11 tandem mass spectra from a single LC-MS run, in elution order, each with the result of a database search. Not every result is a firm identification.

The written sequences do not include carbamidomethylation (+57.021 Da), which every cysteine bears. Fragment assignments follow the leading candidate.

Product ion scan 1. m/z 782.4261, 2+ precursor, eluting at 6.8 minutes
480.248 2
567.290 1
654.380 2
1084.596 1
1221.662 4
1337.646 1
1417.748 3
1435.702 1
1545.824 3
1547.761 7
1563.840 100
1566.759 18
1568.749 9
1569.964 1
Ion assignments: [(654.380, "y6"), (1084.596, "y10"), (1221.662, "y11 +H"), (480.248, "b5"), (567.290, "b6 +S"), (1417.748, "b14"), (1563.840, "p")]
Sequence: GTALHSSQKPAEPIK
Conf.: 0.90
Alternatives: nothing close
Molecular formula: C68H114N20O22
Calculated monoisotopic mass: 1562.8417 Da
Source protein: Serine/threonine-protein kinase 25 (Stk25, Q9Z2W1)
Location: 336-350
Precursor neutral mass: 1562.838 Da

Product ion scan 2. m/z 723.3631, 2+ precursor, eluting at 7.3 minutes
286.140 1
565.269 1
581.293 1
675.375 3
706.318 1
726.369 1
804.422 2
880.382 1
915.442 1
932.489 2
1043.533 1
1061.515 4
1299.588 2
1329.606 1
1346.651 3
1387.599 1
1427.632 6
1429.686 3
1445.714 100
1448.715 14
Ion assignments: [(675.375, "y6"), (804.422, "y7 +E"), (932.489, "y8 +Q"), (1061.515, "y9 +E"), (1346.651, "y12 +GEV"), (286.140, "b3 +VGE"), (915.442, "y8-17"), (1329.606, "y12-17"), (1445.714, "p")]
Sequence: VGEVEQEAETARK
Conf.: 0.90
Alternatives: nothing close
Molecular formula: C59H100N18O24
Calculated monoisotopic mass: 1444.7158 Da
Source protein: Liprin-alpha-2 (Ppfia2, Q8BSS9)
Location: 298-310
Precursor neutral mass: 1444.712 Da

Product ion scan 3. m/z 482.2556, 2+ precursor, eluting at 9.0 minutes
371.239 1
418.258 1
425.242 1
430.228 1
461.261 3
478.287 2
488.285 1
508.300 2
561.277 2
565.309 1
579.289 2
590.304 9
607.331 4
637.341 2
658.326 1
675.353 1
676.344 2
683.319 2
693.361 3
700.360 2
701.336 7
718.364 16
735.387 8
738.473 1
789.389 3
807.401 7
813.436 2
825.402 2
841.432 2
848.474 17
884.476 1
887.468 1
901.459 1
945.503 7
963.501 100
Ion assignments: [(478.287, "y3 +FRR"), (607.331, "y4 +E"), (735.387, "y5 +Q"), (848.474, "y6 +I"), (789.389, "b6"), (461.261, "y3-17"), (590.304, "y4-17"), (718.364, "y5-17"), (963.501, "p"), (561.277, "internal QEFR")]
Sequence: DIQEFRR
Conf.: 0.99
Alternatives: nothing close
Molecular formula: C41H66N14O13
Calculated monoisotopic mass: 962.4934 Da
Source protein: Glutamate receptor 3 (Gria3, Q9Z2W9)
Location: 192-198
Precursor neutral mass: 962.497 Da

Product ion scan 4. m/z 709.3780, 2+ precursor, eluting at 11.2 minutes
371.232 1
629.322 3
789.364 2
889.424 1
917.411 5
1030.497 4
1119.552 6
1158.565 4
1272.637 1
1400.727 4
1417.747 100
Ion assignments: [(629.322, "b5"), (789.364, "b6 +C"), (917.411, "b7 +Q"), (1030.497, "b8 +L"), (1158.565, "b9 +Q"), (371.232, "y3-17"), (889.424, "a7"), (1417.747, "p")]
Sequence: LRTEECQLQLK
Conf.: 0.90
Alternatives: nothing close
Molecular formula: C59H104N18O20S
Calculated monoisotopic mass: 1416.7395 Da
Source protein: Protein phosphatase 1 regulatory subunit 21 (Ppp1r21, Q3TDD9)
Location: 195-205
Precursor neutral mass: 1416.741 Da

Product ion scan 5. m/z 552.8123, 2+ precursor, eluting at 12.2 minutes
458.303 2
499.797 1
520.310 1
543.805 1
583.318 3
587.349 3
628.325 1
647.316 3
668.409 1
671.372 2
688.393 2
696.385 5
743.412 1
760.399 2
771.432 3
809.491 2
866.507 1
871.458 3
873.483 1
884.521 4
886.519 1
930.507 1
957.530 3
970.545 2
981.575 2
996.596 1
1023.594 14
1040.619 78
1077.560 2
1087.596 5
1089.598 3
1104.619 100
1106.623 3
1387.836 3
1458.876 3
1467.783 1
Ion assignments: [(458.303, "y4"), (587.349, "y5 +E"), (688.393, "y6 +T"), (647.316, "b5"), (760.399, "b6 +I"), (873.483, "b7 +L"), (930.507, "b8 +G"), (671.372, "y6-17"), (771.432, "y7-64"), (884.521, "y8-64"), (583.318, "b5-64"), (866.507, "b8-64"), (543.805, "p-18^2"), (1104.619, "p")]
Sequence: RLM(+15.99)TEILGR
Conf.: 0.90
Alternatives: nothing close
Molecular formula: C46H85N15O14S
Calculated monoisotopic mass: 1103.6121 Da
Source protein: Cleavage and polyadenylation specificity factor subunit 5 (Nudt21, Q9CQF3)
Location: 123-131
Precursor neutral mass: 1103.610 Da

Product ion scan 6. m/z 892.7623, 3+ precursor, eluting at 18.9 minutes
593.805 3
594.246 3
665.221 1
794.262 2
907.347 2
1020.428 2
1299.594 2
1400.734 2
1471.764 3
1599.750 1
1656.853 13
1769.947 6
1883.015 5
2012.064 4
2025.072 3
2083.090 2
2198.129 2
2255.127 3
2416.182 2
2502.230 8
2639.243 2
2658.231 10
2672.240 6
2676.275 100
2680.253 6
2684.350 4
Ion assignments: [(593.805, "y11^2"), (1400.734, "y13 +TL"), (1471.764, "y14 +A"), (1656.853, "y16 +GQ"), (1769.947, "y17 +L"), (1883.015, "y18 +L"), (2012.064, "y19 +E"), (2083.090, "y20 +A"), (2198.129, "y21 +D"), (2255.127, "y22 +G"), (2502.230, "y24 +SC"), (665.221, "b7"), (794.262, "b8 +E"), (907.347, "b9 +L"), (1020.428, "b10 +L"), (2676.275, "p")]
Sequence: SSSCGDAELLGQATLPVGSPSRPM(+15.99)SR
Conf.: 0.90
Alternatives: nothing close
Molecular formula: C108H182N34O41S2
Calculated monoisotopic mass: 2675.2643 Da
Source protein: Phospholipid transfer protein C2CD2L (C2cd2l, Q80X80)
Location: 356-381
Precursor neutral mass: 2675.265 Da

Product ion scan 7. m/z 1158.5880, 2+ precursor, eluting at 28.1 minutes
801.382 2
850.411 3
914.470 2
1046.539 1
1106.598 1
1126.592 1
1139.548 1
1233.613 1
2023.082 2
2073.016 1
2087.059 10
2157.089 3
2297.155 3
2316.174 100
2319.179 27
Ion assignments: [(850.411, "y8"), (1046.539, "y10 +PV"), (2087.059, "y20"), (801.382, "b8"), (914.470, "b9 +L"), (1126.592, "p-64^2"), (2316.174, "p")]
Sequence: SAAPVM(+15.99)DLLGLDAPVACSIANSK
Conf.: 0.60
Alternatives: anything else (0.40)
Precursor neutral mass: 2315.161 Da

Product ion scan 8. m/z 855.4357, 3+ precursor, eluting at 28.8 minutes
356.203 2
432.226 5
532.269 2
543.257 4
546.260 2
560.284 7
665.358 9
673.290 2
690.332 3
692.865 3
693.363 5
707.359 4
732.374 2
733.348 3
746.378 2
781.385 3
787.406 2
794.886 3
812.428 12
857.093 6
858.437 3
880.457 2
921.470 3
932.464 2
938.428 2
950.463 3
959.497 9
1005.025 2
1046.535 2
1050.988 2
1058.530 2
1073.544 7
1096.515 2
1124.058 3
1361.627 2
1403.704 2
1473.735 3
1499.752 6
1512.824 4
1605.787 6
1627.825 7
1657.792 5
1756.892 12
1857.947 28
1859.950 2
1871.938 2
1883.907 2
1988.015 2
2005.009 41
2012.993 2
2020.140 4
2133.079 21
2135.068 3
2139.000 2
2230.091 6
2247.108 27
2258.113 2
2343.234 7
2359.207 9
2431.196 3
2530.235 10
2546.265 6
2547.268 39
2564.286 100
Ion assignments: [(665.358, "y5"), (812.428, "y6 +F"), (959.497, "y7 +F"), (1073.544, "y8 +N"), (692.865, "y11^2 +PTL"), (1512.824, "y12 +K"), (1627.825, "y13 +D"), (1756.892, "y14 +E"), (1857.947, "y15 +T"), (2005.009, "y16 +F"), (2133.079, "y17 +Q"), (2247.108, "y18 +N"), (1124.058, "y18^2"), (787.406, "y19^3 +L"), (432.226, "b4"), (560.284, "b5 +Q"), (707.359, "b6 +F"), (746.378, "b13^2"), (1605.787, "b14 +N"), (950.463, "b16^2 +FF"), (1988.015, "y16-17"), (1058.530, "y17-17^2"), (2230.091, "y18-17"), (543.257, "b5-17"), (690.332, "b6-17"), (1361.627, "b12-17"), (1473.735, "b13-18"), (794.886, "b14-17^2"), (2564.286, "p"), (693.363, "y11^2+i")]
Sequence: GFLNQFTEDKPTLNFFYQQVK
Conf.: 0.99
Alternatives: nothing close
Molecular formula: C121H174N28O34
Calculated monoisotopic mass: 2563.2747 Da
Source protein: Focal adhesion kinase 1 (Ptk2, P34152)
Location: 132-152
Precursor neutral mass: 2563.285 Da

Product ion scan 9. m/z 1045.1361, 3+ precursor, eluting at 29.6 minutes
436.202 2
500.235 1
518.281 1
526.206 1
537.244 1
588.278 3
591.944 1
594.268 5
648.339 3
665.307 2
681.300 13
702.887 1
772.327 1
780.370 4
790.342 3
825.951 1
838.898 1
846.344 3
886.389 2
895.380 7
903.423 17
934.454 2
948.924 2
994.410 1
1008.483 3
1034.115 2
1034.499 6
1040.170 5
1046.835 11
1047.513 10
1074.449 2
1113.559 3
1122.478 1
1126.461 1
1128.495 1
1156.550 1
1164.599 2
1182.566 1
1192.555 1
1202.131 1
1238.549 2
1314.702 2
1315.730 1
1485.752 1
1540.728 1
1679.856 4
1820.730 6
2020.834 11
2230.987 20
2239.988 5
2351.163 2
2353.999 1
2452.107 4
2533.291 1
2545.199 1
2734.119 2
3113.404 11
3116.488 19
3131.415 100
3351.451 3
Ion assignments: [(436.202, "y3 +M(+15.99)NR"), (537.244, "y4 +T"), (594.268, "y5 +G"), (681.300, "y6 +S"), (780.370, "y7 +V"), (895.380, "y8 +D"), (1008.483, "y9 +I"), (846.344, "y14^2"), (1820.730, "y15 +E"), (2020.834, "y17 +SI"), (2230.987, "y19 +PL"), (588.278, "b6"), (790.342, "b8 +SD"), (903.423, "b9 +L"), (1113.559, "b11 +PL"), (2353.999, "b21"), (772.327, "b8-18"), (886.389, "b9-17"), (1182.566, "b12-18")]
Sequence: LMSANASDLPLSIECFM(+15.99)NDIDVSGTM(+15.99)NR
Conf.: 0.90
Alternatives: nothing close
Molecular formula: C128H209N35O48S4
Calculated monoisotopic mass: 3132.3872 Da
Source protein: Heat shock 70 kDa protein 4 (Hspa4, Q61316)
Location: 276-303
Precursor neutral mass: 3132.386 Da

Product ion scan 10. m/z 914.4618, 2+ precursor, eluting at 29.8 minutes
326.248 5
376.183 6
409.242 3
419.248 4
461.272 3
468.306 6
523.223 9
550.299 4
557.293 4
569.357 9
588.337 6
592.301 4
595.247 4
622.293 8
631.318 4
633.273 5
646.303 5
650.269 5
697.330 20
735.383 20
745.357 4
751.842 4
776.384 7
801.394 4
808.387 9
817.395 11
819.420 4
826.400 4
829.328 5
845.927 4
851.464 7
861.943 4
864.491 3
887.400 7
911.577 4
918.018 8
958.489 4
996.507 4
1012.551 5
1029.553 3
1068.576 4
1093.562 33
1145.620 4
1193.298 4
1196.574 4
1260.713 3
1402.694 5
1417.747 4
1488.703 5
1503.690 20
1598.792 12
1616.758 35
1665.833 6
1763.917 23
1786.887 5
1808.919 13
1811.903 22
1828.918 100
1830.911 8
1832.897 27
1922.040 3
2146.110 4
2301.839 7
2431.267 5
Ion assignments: [(550.299, "y5"), (697.330, "y6 +M(+15.99)"), (996.507, "y8 +WI"), (1093.562, "y9 +P"), (751.842, "y12^2 +FDM(+15.99)"), (808.387, "y13^2 +I"), (326.248, "b3 +IVI"), (588.337, "b5 +FD"), (735.383, "b6 +M(+15.99)"), (1029.553, "y9-64"), (776.384, "y13-64^2")]
Sequence: IVIFDM(+15.99)PWIM(+15.99)NAAFK
Conf.: 0.99
Alternatives: nothing close
Molecular formula: C87H130N18O21S2
Calculated monoisotopic mass: 1826.9099 Da
Source protein: Motile sperm domain-containing protein 2 (Mospd2, Q9CWP6)
Location: 182-196
Precursor neutral mass: 1826.909 Da

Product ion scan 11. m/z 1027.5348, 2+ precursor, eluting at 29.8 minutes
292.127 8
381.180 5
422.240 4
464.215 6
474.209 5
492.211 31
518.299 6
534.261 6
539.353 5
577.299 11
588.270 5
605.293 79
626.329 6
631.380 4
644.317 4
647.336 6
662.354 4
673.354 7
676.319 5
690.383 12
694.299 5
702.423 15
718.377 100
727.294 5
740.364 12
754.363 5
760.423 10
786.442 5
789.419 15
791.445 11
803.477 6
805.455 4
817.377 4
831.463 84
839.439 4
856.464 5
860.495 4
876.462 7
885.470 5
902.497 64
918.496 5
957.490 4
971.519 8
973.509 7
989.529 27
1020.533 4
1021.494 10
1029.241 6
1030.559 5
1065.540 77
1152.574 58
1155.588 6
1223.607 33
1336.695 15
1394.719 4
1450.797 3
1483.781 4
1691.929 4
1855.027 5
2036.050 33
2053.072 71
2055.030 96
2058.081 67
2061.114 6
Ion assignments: [(422.240, "y4"), (626.329, "y6 +GF"), (740.364, "y7 +N"), (839.439, "y8 +V"), (1065.540, "y10 +PE"), (1152.574, "y11 +S"), (1223.607, "y12 +A"), (1336.695, "y13 +L"), (492.211, "b4"), (605.293, "b5 +I"), (718.377, "b6 +L"), (831.463, "b7 +L"), (902.497, "b8 +A"), (989.529, "b9 +S"), (918.496, "y17-18^2"), (588.270, "b5-17"), (885.470, "b8-17"), (971.519, "b9-18"), (464.215, "a4"), (577.299, "a5"), (690.383, "a6"), (292.127, "internal YQ"), (518.299, "internal YQIL")]
Sequence: AEYQILLASPEVNGFFGAK
Conf.: 0.99
Alternatives: nothing close
Molecular formula: C96H144N22O28
Calculated monoisotopic mass: 2053.0520 Da
Source protein: CDP-diacylglycerol--glycerol-3-phosphate 3-phosphatidyltransferase, mitochondrial (Pgs1, Q8BHF7)
Location: 401-419
Precursor neutral mass: 2053.055 Da

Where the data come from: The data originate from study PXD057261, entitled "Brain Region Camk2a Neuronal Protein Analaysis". The sample material stems from Mus musculus. The sample: extract: BONCAT-labelled protein enrichment (DBCO beads). Proteins were subjected to digestion with trypsin. Measured on timsTOF Pro.